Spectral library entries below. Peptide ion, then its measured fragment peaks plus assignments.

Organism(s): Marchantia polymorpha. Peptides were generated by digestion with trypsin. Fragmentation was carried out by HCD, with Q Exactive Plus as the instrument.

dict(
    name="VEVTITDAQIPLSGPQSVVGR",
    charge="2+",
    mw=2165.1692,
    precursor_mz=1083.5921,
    mz_array=np.array([121.846, 121.958, 129.102, 175.118, 201.123, 215.139, 229.117, 232.140, 296.198, 307.143, 312.153, 328.186, 330.165, 331.207, 385.256, 411.223, 416.180, 425.240, 429.233, 431.214, 443.248, 486.255, 514.322, 524.307, 529.261, 530.274, 542.315, 612.299, 625.357, 626.307, 628.334, 630.304, 643.364, 712.343, 729.381, 730.370, 740.379, 742.422, 743.383, 758.387, 799.438, 811.421, 829.432, 846.454, 886.470, 922.432, 939.477, 957.487, 971.504, 999.549, 1052.549, 1070.570, 1078.606, 1079.590, 1096.608, 1189.551, 1209.692, 1320.709, 1337.750, 1408.793, 1423.670, 1523.817, 1624.864, 1737.921]),
    intensity_array=np.array([54, 22, 28, 38, 32, 17, 72, 88, 16, 21, 31, 39, 51, 56, 23, 83, 20, 48, 86, 16, 26, 17, 25, 84, 41, 16, 43, 22, 24, 29, 17, 27, 17, 31, 16, 24, 21, 36, 29, 31, 89, 45, 37, 19, 65, 19, 57, 85, 16, 18, 29, 75, 18, 17, 999, 16, 163, 17, 79, 71, 44, 62, 115, 20]),
    label=["", "", "", "y1", "a2", "internal TI", "b2", "y2", "", "", "internal EVT-H2O", "b3", "internal EVT", "y3", "", "b4-H2O", "", "", "b4", "internal TITD", "internal EVTI", "", "a5", "b5-H2O", "", "", "b5", "", "b6-H2O", "", "y6-NH3", "", "b6", "", "", "", "b7-H2O", "y7", "", "b7", "y8", "b8-H2O", "b8", "", "y9", "", "b9-H2O", "b9", "", "y10", "b10-H2O", "b10", "y11-H2O", "y11-NH3", "y11", "", "y12", "y13-NH3", "y13", "y14", "", "y15", "y16", ""]
)
Estimated probability: 99%

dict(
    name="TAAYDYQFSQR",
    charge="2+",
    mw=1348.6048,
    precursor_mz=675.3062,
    mz_array=np.array([101.071, 102.055, 110.071, 129.102, 130.086, 136.075, 143.117, 145.097, 147.113, 155.093, 169.133, 173.092, 175.118, 187.144, 197.129, 199.108, 199.181, 201.123, 204.135, 207.113, 226.120, 242.150, 244.128, 248.115, 249.098, 251.102, 266.124, 266.149, 279.097, 301.150, 309.166, 318.178, 335.147, 350.136, 378.181, 390.209, 433.092, 433.206, 448.229, 449.221, 513.314, 532.274, 537.284, 625.311, 625.825, 633.324, 645.254, 665.337, 666.326, 704.356, 754.457, 776.355, 803.424, 828.395, 855.503, 916.506, 943.425, 970.527, 971.547, 985.532, 994.438, 1065.020, 1106.489, 1177.529]),
    intensity_array=np.array([190, 118, 571, 358, 132, 525, 96, 707, 197, 189, 108, 999, 403, 136, 123, 114, 131, 93, 180, 283, 196, 264, 652, 91, 218, 99, 654, 95, 106, 99, 140, 215, 184, 142, 152, 208, 312, 211, 445, 254, 783, 89, 298, 171, 281, 243, 107, 258, 96, 327, 148, 210, 284, 600, 116, 236, 877, 116, 107, 199, 113, 90, 654, 534]),
    label=["imm. Q", "", "", "", "", "imm. Y", "", "a2", "", "", "", "b2", "y1", "", "", "", "", "", "", "", "b3-H2O", "", "b3", "", "", "", "", "", "", "", "", "", "", "internal AYD", "", "y3", "", "", "", "", "", "", "", "", "", "", "", "y5", "", "", "", "", "", "y6", "", "", "y7", "", "", "", "", "", "y8", "y9"]
)
Estimated probability: 90%

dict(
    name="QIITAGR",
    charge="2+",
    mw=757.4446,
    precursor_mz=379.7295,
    mz_array=np.array([101.071, 102.055, 110.071, 112.087, 115.087, 119.081, 120.081, 126.091, 127.087, 129.066, 129.102, 130.086, 136.076, 143.117, 145.097, 147.113, 158.092, 159.112, 169.133, 173.092, 175.119, 185.164, 187.143, 196.144, 197.128, 199.180, 201.124, 214.154, 215.116, 215.137, 223.107, 224.139, 226.155, 227.175, 229.118, 230.113, 232.140, 242.150, 244.092, 244.165, 258.186, 268.166, 286.150, 303.177, 303.214, 315.699, 329.182, 337.222, 351.219, 360.197, 370.724, 387.199, 402.282, 404.224, 439.254, 499.295, 515.364, 516.289, 517.308, 531.275, 546.298, 605.329, 630.392, 644.354]),
    intensity_array=np.array([130, 95, 65, 33, 32, 55, 75, 33, 36, 210, 348, 66, 117, 39, 41, 132, 74, 96, 62, 41, 278, 44, 75, 600, 376, 139, 88, 320, 78, 70, 33, 249, 33, 34, 31, 51, 159, 98, 70, 278, 33, 30, 55, 306, 52, 38, 34, 36, 39, 33, 546, 34, 117, 907, 41, 42, 53, 31, 999, 58, 48, 38, 158, 44]),
    label=["a1", "", "", "imm. R-NH3", "", "", "", "", "", "internal AG", "", "", "", "", "internal TA-CO", "", "y1-NH3", "", "", "internal TA", "y1", "", "internal IT-CO", "", "internal IT-H2O", "internal II-CO", "", "a2", "y2-NH3", "internal IT", "", "b2-H2O", "", "internal II", "", "internal TAG", "y2", "b2", "", "", "", "", "y3-NH3", "y3", "", "y6 2+", "", "b3-H2O", "", "", "parent-H2O 2+", "y4-NH3", "", "y4", "b4-NH3", "y5-H2O", "", "", "y5", "", "", "", "y6", ""]
)
Estimated probability: 99%

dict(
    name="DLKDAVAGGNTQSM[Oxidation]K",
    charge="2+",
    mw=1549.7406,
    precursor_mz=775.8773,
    mz_array=np.array([101.045, 129.092, 129.102, 130.085, 140.942, 147.112, 175.119, 201.123, 226.118, 229.117, 244.129, 286.138, 294.147, 315.163, 339.200, 343.157, 357.211, 381.178, 414.234, 454.224, 456.238, 472.239, 485.269, 509.236, 527.313, 543.277, 562.295, 597.316, 610.283, 614.340, 629.823, 630.316, 642.342, 642.753, 661.820, 686.355, 712.406, 713.375, 717.343, 718.366, 723.356, 734.864, 743.876, 758.386, 759.361, 766.863, 767.361, 781.342, 827.404, 838.370, 839.361, 845.277, 845.410, 891.391, 909.238, 909.407, 944.476, 1008.471, 1015.519, 1016.508, 1079.508, 1130.542, 1131.525, 1194.535]),
    intensity_array=np.array([42, 42, 999, 34, 32, 115, 30, 141, 41, 35, 73, 56, 54, 48, 68, 31, 60, 122, 198, 92, 29, 248, 68, 46, 33, 230, 81, 32, 40, 45, 115, 74, 211, 29, 225, 65, 29, 98, 29, 126, 31, 69, 260, 48, 51, 71, 95, 67, 29, 336, 101, 32, 318, 29, 37, 563, 142, 180, 108, 47, 117, 146, 42, 216]),
    label=["", "", "y1-H2O", "y1-NH3", "", "y1", "", "a2", "", "b2", "internal KD", "internal DAV", "y2", "internal KDA", "b3-H2O", "", "b3", "y3", "internal KDAV", "b4-H2O", "", "b4", "", "y4", "", "b5", "", "", "y5", "", "y13-CH4SO 2+", "", "b6", "", "y13 2+", "", "", "b7", "", "y14 2+", "", "", "parent-CH4SO 2+", "", "", "parent-H2O 2+", "parent-NH3 2+", "y7", "", "y8", "", "", "y9-CH4SO", "y9-H2O", "", "y9", "y10-CH4SO", "y10", "", "", "y11", "y12-CH4SO", "", "y12"]
)
Estimated probability: 99%

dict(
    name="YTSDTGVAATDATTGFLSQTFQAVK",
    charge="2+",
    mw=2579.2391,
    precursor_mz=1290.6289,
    mz_array=np.array([136.075, 147.112, 237.123, 246.180, 258.143, 265.117, 304.112, 317.217, 373.170, 405.164, 442.194, 445.276, 460.202, 467.177, 513.229, 531.240, 543.237, 561.248, 568.221, 592.345, 607.235, 614.275, 625.243, 632.286, 678.299, 679.293, 685.312, 688.291, 693.391, 696.316, 703.326, 706.302, 724.313, 750.330, 759.330, 767.337, 777.341, 795.348, 821.457, 848.378, 866.387, 908.483, 949.423, 967.432, 1021.565, 1082.467, 1117.522, 1135.487, 1153.493, 1168.638, 1169.626, 1225.656, 1281.627, 1282.109, 1326.700, 1427.750, 1498.787, 1613.817, 1714.864, 1767.889, 1785.900, 1856.937, 1858.886, 2013.025]),
    intensity_array=np.array([161, 243, 102, 221, 150, 167, 190, 375, 101, 155, 144, 282, 173, 255, 125, 192, 218, 193, 152, 326, 177, 178, 249, 140, 148, 120, 128, 184, 503, 346, 128, 490, 625, 115, 133, 156, 343, 409, 254, 298, 289, 836, 139, 110, 606, 155, 105, 110, 117, 244, 102, 874, 189, 174, 705, 686, 587, 610, 999, 125, 847, 939, 120, 140]),
    label=["imm. Y", "y1", "a2", "y2", "internal TGV", "b2", "internal TSD", "y3", "internal DTGV", "internal TSDT", "", "y4", "", "b4", "", "", "", "", "b5", "y5", "b6-H2O", "", "b6", "", "", "", "", "", "y6", "a7", "", "b7-H2O", "b7", "", "", "", "b8-H2O", "b8", "y7", "b9-H2O", "b9", "y8", "b10-H2O", "b10", "y9", "b11", "", "b12-H2O", "b12", "y10", "", "y11", "parent-H2O 2+", "parent-NH3 2+", "y12", "y13", "y14", "y15", "y16", "y17-H2O", "y17", "y18", "", "y20"]
)
Estimated probability: 99%